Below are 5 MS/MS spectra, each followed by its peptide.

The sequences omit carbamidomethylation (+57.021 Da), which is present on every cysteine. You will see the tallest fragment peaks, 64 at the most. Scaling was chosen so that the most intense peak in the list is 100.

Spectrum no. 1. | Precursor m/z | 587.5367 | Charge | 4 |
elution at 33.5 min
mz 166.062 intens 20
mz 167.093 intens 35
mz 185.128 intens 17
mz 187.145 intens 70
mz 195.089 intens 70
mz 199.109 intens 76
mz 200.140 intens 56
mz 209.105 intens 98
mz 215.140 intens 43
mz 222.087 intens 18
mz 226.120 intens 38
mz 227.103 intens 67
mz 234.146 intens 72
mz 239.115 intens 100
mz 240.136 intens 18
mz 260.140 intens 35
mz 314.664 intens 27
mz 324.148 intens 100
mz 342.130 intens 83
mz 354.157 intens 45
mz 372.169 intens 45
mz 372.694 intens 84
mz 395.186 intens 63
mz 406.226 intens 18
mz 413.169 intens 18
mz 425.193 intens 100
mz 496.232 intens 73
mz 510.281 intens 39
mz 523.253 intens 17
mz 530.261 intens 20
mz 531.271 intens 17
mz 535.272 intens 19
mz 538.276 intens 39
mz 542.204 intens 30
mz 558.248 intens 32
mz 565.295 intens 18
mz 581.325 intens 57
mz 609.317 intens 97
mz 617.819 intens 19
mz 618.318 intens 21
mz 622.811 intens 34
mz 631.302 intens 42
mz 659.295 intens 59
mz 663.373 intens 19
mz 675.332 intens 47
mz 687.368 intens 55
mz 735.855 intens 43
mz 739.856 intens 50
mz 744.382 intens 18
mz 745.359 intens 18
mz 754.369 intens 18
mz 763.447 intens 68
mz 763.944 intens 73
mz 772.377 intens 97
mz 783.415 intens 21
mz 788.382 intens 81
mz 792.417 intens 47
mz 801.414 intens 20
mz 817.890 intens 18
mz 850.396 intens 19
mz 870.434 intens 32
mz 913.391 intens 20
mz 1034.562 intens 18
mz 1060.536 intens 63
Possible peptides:
1) LTWHAYPEDAENKEKETAKS: firm, 99%
Intensity explained: 46%
Bonds covered: 14 of 19
Protein match: Chromobox protein homolog 5 (CBX5, P45973)
Position in protein: 172-191
Precursor neutral mass: 2346.118 Da
Residues whose order the peaks leave open: W3-H4, A10-E11, N12-K13, T17-A18, K19-S20
Assigned peaks:
mz 166.062 intens 20 [?]
mz 167.093 intens 35 [?]
mz 185.128 intens 17 [?]
mz 187.145 intens 70 [a2]
mz 195.089 intens 70 [?]
mz 199.109 intens 76 [?]
mz 200.140 intens 56 [?]
mz 209.105 intens 98 [?]
mz 215.140 intens 43 [b2]
mz 222.087 intens 18 [?]
mz 226.120 intens 38 [?]
mz 227.103 intens 67 [?]
mz 234.146 intens 72 [y2]
mz 239.115 intens 100 [?]
mz 240.136 intens 18 [?]
mz 260.140 intens 35 [?]
mz 314.664 intens 27 [?]
mz 324.148 intens 100 [?]
mz 342.130 intens 83 [int PED]
mz 354.157 intens 45 [?]
mz 372.169 intens 45 [int HAY]
mz 372.694 intens 84 [?]
mz 395.186 intens 63 [int WHA]
mz 406.226 intens 18 [y4]
mz 413.169 intens 18 [int PEDA]
mz 425.193 intens 100 [int TWH]
mz 496.232 intens 73 [int TWHA]
mz 510.281 intens 39 [a4]
mz 523.253 intens 17 [?]
mz 530.261 intens 20 [?]
mz 531.271 intens 17 [?]
mz 535.272 intens 19 [y5]
mz 538.276 intens 39 [b4]
mz 542.204 intens 30 [?]
mz 558.248 intens 32 [int WHAY]
mz 565.295 intens 18 [?]
mz 581.325 intens 57 [a5]
mz 609.317 intens 97 [b5]
mz 617.819 intens 19 [y11 2+]
mz 618.318 intens 21 [y11 2+ isotope]
mz 622.811 intens 34 [?]
mz 631.302 intens 42 [?]
mz 659.295 intens 59 [?]
mz 663.373 intens 19 [y6]
mz 675.332 intens 47 [y12 2+]
mz 687.368 intens 55 [?]
mz 735.855 intens 43 [?]
mz 739.856 intens 50 [y13 2+]
mz 744.382 intens 18 [a6]
mz 745.359 intens 18 [y19 3+]
mz 754.369 intens 18 [b6-H2O]
mz 763.447 intens 68 [?]
mz 763.944 intens 73 [?]
mz 772.377 intens 97 [b6]
mz 783.415 intens 21 [?]
mz 788.382 intens 81 [y14 2+]
mz 792.417 intens 47 [y7]
mz 801.414 intens 20 [?]
mz 817.890 intens 18 [?]
mz 850.396 intens 19 [?]
mz 870.434 intens 32 [?]
mz 913.391 intens 20 [?]
mz 1034.562 intens 18 [y9]
mz 1060.536 intens 63 [?]

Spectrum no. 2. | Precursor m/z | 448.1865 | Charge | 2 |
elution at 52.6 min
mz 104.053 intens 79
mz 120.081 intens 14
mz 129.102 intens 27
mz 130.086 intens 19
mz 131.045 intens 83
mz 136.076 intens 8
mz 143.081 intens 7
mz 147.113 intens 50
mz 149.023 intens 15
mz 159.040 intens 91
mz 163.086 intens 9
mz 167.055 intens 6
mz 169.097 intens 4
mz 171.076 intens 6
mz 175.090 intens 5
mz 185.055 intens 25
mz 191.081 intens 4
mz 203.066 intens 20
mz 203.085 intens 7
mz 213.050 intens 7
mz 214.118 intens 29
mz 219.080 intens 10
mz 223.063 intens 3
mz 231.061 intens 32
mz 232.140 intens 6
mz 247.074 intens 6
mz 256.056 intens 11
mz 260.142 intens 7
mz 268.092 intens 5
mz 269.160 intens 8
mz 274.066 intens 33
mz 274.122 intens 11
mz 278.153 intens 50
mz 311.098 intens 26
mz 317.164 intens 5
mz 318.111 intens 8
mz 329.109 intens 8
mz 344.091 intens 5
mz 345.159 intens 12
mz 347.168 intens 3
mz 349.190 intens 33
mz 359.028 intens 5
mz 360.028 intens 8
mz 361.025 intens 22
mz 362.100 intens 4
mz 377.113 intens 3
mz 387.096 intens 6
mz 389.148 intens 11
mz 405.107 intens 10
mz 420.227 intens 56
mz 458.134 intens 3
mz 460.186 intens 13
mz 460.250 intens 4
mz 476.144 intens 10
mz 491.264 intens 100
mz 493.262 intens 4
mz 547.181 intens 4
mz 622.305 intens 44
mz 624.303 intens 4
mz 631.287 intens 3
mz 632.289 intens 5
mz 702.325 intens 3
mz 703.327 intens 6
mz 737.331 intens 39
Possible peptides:
1) (+43.01)-DDMAAAMK: firm, 99%
Intensity explained: 74%
Bonds covered: 7 of 7
Precursor neutral mass: 894.358 Da
Residues whose order the peaks leave open: none
Assigned peaks:
mz 104.053 intens 79 [imm M]
mz 120.081 intens 14 [?]
mz 129.102 intens 27 [y1-H2O]
mz 130.086 intens 19 [y1-NH3]
mz 131.045 intens 83 [a1]
mz 136.076 intens 8 [?]
mz 143.081 intens 7 [int AA]
mz 147.113 intens 50 [y1]
mz 149.023 intens 15 [?]
mz 159.040 intens 91 [b1]
mz 163.086 intens 9 [?]
mz 167.055 intens 6 [?]
mz 169.097 intens 4 [?]
mz 171.076 intens 6 [?]
mz 175.090 intens 5 [int MA-CO]
mz 185.055 intens 25 [?]
mz 191.081 intens 4 [?]
mz 203.066 intens 20 [?]
mz 203.085 intens 7 [int MA]
mz 213.050 intens 7 [?]
mz 214.118 intens 29 [int AAA]
mz 219.080 intens 10 [int DM-CO]
mz 223.063 intens 3 [?]
mz 231.061 intens 32 [?]
mz 232.140 intens 6 [?]
mz 247.074 intens 6 [int DM]
mz 256.056 intens 11 [b2-H2O]
mz 260.142 intens 7 [y2-H2O]
mz 268.092 intens 5 [?]
mz 269.160 intens 8 [?]
mz 274.066 intens 33 [b2]
mz 274.122 intens 11 [int MAA]
mz 278.153 intens 50 [y2]
mz 311.098 intens 26 [?]
mz 317.164 intens 5 [?]
mz 318.111 intens 8 [int DMA]
mz 329.109 intens 8 [?]
mz 344.091 intens 5 [?]
mz 345.159 intens 12 [int MAAA]
mz 347.168 intens 3 [?]
mz 349.190 intens 33 [y3]
mz 359.028 intens 5 [?]
mz 360.028 intens 8 [?]
mz 361.025 intens 22 [?]
mz 362.100 intens 4 [?]
mz 377.113 intens 3 [a3]
mz 387.096 intens 6 [b3-H2O]
mz 389.148 intens 11 [int DMAA]
mz 405.107 intens 10 [b3]
mz 420.227 intens 56 [y4]
mz 458.134 intens 3 [b4-H2O]
mz 460.186 intens 13 [?]
mz 460.250 intens 4 [?]
mz 476.144 intens 10 [b4]
mz 491.264 intens 100 [y5]
mz 493.262 intens 4 [?]
mz 547.181 intens 4 [b5]
mz 622.305 intens 44 [y6]
mz 624.303 intens 4 [?]
mz 631.287 intens 3 [?]
mz 632.289 intens 5 [?]
mz 702.325 intens 3 [?]
mz 703.327 intens 6 [?]
mz 737.331 intens 39 [y7]

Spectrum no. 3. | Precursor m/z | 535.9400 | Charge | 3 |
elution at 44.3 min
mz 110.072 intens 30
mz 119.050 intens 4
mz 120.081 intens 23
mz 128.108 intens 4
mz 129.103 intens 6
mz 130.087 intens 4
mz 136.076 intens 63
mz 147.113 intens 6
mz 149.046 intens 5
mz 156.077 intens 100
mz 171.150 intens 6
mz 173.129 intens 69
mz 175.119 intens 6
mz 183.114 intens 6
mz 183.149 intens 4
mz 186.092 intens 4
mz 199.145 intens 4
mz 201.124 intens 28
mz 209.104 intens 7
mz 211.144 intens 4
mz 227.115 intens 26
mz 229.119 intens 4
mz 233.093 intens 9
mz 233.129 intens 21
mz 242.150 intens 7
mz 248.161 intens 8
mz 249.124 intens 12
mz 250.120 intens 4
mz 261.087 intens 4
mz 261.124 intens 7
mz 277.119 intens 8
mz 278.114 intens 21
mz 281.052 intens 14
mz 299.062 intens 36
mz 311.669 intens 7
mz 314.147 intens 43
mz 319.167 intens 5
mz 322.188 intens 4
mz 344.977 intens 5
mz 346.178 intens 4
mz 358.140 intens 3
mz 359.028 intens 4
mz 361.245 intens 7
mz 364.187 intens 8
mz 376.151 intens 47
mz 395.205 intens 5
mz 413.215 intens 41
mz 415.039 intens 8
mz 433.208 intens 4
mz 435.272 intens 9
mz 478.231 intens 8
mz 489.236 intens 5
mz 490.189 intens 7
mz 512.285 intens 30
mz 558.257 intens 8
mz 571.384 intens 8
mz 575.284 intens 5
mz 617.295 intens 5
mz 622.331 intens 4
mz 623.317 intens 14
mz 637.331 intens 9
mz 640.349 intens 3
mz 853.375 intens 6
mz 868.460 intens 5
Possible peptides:
1) SLYNPYDLQVVSAH: good, 90%
Intensity explained: 74%
Bonds covered: 12 of 13
Protein match: Dynein axonemal heavy chain 14 (DNAH14, Q0VDD8)
Position in protein: 313-326
Precursor neutral mass: 1604.798 Da
Residues whose order the peaks leave open: S1-L2
Assigned peaks:
mz 110.072 intens 30 [imm H]
mz 119.050 intens 4 [?]
mz 120.081 intens 23 [?]
mz 128.108 intens 4 [?]
mz 129.103 intens 6 [?]
mz 130.087 intens 4 [?]
mz 136.076 intens 63 [imm Y]
mz 147.113 intens 6 [?]
mz 149.046 intens 5 [?]
mz 156.077 intens 100 [y1]
mz 171.150 intens 6 [int VV-CO]
mz 173.129 intens 69 [a2]
mz 175.119 intens 6 [?]
mz 183.114 intens 6 [b2-H2O]
mz 183.149 intens 4 [?]
mz 186.092 intens 4 [?]
mz 199.145 intens 4 [int VV]
mz 201.124 intens 28 [b2]
mz 209.104 intens 7 [y2-H2O]
mz 211.144 intens 4 [?]
mz 227.115 intens 26 [y2]
mz 229.119 intens 4 [int DL]
mz 233.093 intens 9 [?]
mz 233.129 intens 21 [int PY-CO]
mz 242.150 intens 7 [int LQ]
mz 248.161 intens 8 [?]
mz 249.124 intens 12 [?]
mz 250.120 intens 4 [int YN-CO]
mz 261.087 intens 4 [?]
mz 261.124 intens 7 [int PY]
mz 277.119 intens 8 [?]
mz 278.114 intens 21 [int YN]
mz 281.052 intens 14 [?]
mz 299.062 intens 36 [?]
mz 311.669 intens 7 [y6-H2O 2+]
mz 314.147 intens 43 [y3]
mz 319.167 intens 5 [?]
mz 322.188 intens 4 [?]
mz 344.977 intens 5 [?]
mz 346.178 intens 4 [b3-H2O]
mz 358.140 intens 3 [?]
mz 359.028 intens 4 [?]
mz 361.245 intens 7 [?]
mz 364.187 intens 8 [b3]
mz 376.151 intens 47 [int PYD]
mz 395.205 intens 5 [y4-H2O]
mz 413.215 intens 41 [y4]
mz 415.039 intens 8 [?]
mz 433.208 intens 4 [?]
mz 435.272 intens 9 [?]
mz 478.231 intens 8 [b4]
mz 489.236 intens 5 [int PYDL]
mz 490.189 intens 7 [?]
mz 512.285 intens 30 [y5]
mz 558.257 intens 8 [b5-NH3]
mz 571.384 intens 8 [?]
mz 575.284 intens 5 [b5]
mz 617.295 intens 5 [int PYDLQ]
mz 622.331 intens 4 [y6-H2O]
mz 623.317 intens 14 [y6-NH3]
mz 637.331 intens 9 [?]
mz 640.349 intens 3 [y6]
mz 853.375 intens 6 [b7]
mz 868.460 intens 5 [y8]

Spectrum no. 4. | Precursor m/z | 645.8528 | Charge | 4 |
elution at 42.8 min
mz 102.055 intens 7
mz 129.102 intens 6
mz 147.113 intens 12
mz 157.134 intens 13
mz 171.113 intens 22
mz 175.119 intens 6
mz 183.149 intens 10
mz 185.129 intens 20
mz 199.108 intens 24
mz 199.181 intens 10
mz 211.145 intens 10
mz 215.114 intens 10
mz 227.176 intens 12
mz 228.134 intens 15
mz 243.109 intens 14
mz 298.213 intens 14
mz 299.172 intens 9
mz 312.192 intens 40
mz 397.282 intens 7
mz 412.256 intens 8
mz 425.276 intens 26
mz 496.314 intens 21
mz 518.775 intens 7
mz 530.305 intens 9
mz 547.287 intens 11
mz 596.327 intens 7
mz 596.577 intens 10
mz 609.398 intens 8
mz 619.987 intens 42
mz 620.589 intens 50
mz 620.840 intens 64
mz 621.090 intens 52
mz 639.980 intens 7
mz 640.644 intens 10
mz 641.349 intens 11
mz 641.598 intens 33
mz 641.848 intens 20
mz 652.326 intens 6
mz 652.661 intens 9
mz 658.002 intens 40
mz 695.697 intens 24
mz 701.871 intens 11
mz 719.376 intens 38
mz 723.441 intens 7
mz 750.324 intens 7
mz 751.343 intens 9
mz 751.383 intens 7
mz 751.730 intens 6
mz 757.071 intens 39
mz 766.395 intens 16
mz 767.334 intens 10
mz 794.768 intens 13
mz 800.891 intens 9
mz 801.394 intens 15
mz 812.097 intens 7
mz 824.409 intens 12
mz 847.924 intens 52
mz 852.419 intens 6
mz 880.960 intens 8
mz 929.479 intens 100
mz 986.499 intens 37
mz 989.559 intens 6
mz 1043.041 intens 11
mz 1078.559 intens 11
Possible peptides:
1) TPILAINPIDRPGEPENLHIADKG: good, 90%
Intensity explained: 78%
Bonds covered: 10 of 23
Protein match: Titin (TTN, Q8WZ42)
Position in protein: 19017-19040
Precursor neutral mass: 2579.382 Da
Residues whose order the peaks leave open: D10-E14, P15-G24
Assigned peaks:
mz 102.055 intens 7 [imm E]
mz 129.102 intens 6 [?]
mz 147.113 intens 12 [?]
mz 157.134 intens 13 [int LA-CO]
mz 171.113 intens 22 [a2]
mz 175.119 intens 6 [?]
mz 183.149 intens 10 [int PI-CO]
mz 185.129 intens 20 [int LA]
mz 199.108 intens 24 [b2]
mz 199.181 intens 10 [int IL-CO]
mz 211.145 intens 10 [int PI]
mz 215.114 intens 10 [?]
mz 227.176 intens 12 [int IL]
mz 228.134 intens 15 [int IN]
mz 243.109 intens 14 [?]
mz 298.213 intens 14 [int ILA]
mz 299.172 intens 9 [int AIN]
mz 312.192 intens 40 [b3]
mz 397.282 intens 7 [a4]
mz 412.256 intens 8 [int LAIN]
mz 425.276 intens 26 [b4]
mz 496.314 intens 21 [b5]
mz 518.775 intens 7 [?]
mz 530.305 intens 9 [?]
mz 547.287 intens 11 [y10 2+]
mz 596.327 intens 7 [y22 4+]
mz 596.577 intens 10 [y22 4+ isotope]
mz 609.398 intens 8 [b6]
mz 619.987 intens 42 [y17 3+]
mz 620.589 intens 50 [y23 4+]
mz 620.840 intens 64 [y23 4+ isotope]
mz 621.090 intens 52 [y23 4+ 2nd isotope]
mz 639.980 intens 7 [?]
mz 640.644 intens 10 [?]
mz 641.349 intens 11 [parent-H2O 4+]
mz 641.598 intens 33 [parent-NH3 4+]
mz 641.848 intens 20 [parent-NH3 4+ isotope]
mz 652.326 intens 6 [?]
mz 652.661 intens 9 [?]
mz 658.002 intens 40 [y18 3+]
mz 695.697 intens 24 [y19 3+]
mz 701.871 intens 11 [?]
mz 719.376 intens 38 [y20 3+]
mz 723.441 intens 7 [b7]
mz 750.324 intens 7 [?]
mz 751.343 intens 9 [?]
mz 751.383 intens 7 [?]
mz 751.730 intens 6 [?]
mz 757.071 intens 39 [y21 3+]
mz 766.395 intens 16 [?]
mz 767.334 intens 10 [?]
mz 794.768 intens 13 [y22 3+]
mz 800.891 intens 9 [?]
mz 801.394 intens 15 [?]
mz 812.097 intens 7 [?]
mz 824.409 intens 12 [y15 2+]
mz 847.924 intens 52 [?]
mz 852.419 intens 6 [?]
mz 880.960 intens 8 [y16 2+]
mz 929.479 intens 100 [y17 2+]
mz 986.499 intens 37 [y18 2+]
mz 989.559 intens 6 [?]
mz 1043.041 intens 11 [y19 2+]
mz 1078.559 intens 11 [y20 2+]

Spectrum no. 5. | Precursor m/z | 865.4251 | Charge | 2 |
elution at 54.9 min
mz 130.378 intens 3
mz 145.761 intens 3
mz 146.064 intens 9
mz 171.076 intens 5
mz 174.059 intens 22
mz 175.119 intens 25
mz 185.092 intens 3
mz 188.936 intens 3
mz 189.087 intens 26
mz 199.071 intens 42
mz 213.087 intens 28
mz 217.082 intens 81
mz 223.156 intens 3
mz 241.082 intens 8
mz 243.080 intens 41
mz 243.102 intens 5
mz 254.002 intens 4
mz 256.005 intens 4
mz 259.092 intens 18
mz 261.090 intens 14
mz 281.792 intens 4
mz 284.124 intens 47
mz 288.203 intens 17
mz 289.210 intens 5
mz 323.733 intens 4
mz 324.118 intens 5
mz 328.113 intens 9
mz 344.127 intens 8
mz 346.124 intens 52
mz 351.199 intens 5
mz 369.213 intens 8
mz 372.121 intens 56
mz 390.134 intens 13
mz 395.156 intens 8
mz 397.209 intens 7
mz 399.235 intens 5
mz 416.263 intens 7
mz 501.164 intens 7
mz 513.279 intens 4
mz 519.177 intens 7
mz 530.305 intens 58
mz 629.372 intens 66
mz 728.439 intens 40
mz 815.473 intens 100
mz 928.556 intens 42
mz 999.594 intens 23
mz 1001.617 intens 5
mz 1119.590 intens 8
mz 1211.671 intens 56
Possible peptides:
1) (+42.01)-MSEEPDALSVVNQLR: firm, 99%
Intensity explained: 91%
Bonds covered: 13 of 14
Protein match: Armadillo repeat-containing protein 1 (ARMC1, Q9NVT9)
Position in protein: 8-22
Precursor neutral mass: 1728.836 Da
Residues whose order the peaks leave open: P5-D6
Assigned peaks:
mz 130.378 intens 3 [?]
mz 145.761 intens 3 [?]
mz 146.064 intens 9 [a1]
mz 171.076 intens 5 [?]
mz 174.059 intens 22 [b1]
mz 175.119 intens 25 [y1]
mz 185.092 intens 3 [int PD-CO]
mz 188.936 intens 3 [?]
mz 189.087 intens 26 [int SE-CO]
mz 199.071 intens 42 [int SE-H2O]
mz 213.087 intens 28 [int PD]
mz 217.082 intens 81 [int SE]
mz 223.156 intens 3 [?]
mz 241.082 intens 8 [int EE-H2O]
mz 243.080 intens 41 [b2-H2O]
mz 243.102 intens 5 [?]
mz 254.002 intens 4 [?]
mz 256.005 intens 4 [?]
mz 259.092 intens 18 [int EE]
mz 261.090 intens 14 [b2]
mz 281.792 intens 4 [?]
mz 284.124 intens 47 [int PDA]
mz 288.203 intens 17 [y2]
mz 289.210 intens 5 [?]
mz 323.733 intens 4 [?]
mz 324.118 intens 5 [?]
mz 328.113 intens 9 [int SEE-H2O]
mz 344.127 intens 8 [?]
mz 346.124 intens 52 [int SEE]
mz 351.199 intens 5 [?]
mz 369.213 intens 8 [?]
mz 372.121 intens 56 [b3-H2O]
mz 390.134 intens 13 [b3]
mz 395.156 intens 8 [?]
mz 397.209 intens 7 [int PDAL]
mz 399.235 intens 5 [y3-NH3]
mz 416.263 intens 7 [y3]
mz 501.164 intens 7 [b4-H2O]
mz 513.279 intens 4 [y4-NH3]
mz 519.177 intens 7 [b4]
mz 530.305 intens 58 [y4]
mz 629.372 intens 66 [y5]
mz 728.439 intens 40 [y6]
mz 815.473 intens 100 [y7]
mz 928.556 intens 42 [y8]
mz 999.594 intens 23 [y9]
mz 1001.617 intens 5 [?]
mz 1119.590 intens 8 [?]
mz 1211.671 intens 56 [y11]

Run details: The specimen is from Homo sapiens. Fragmented using HCD.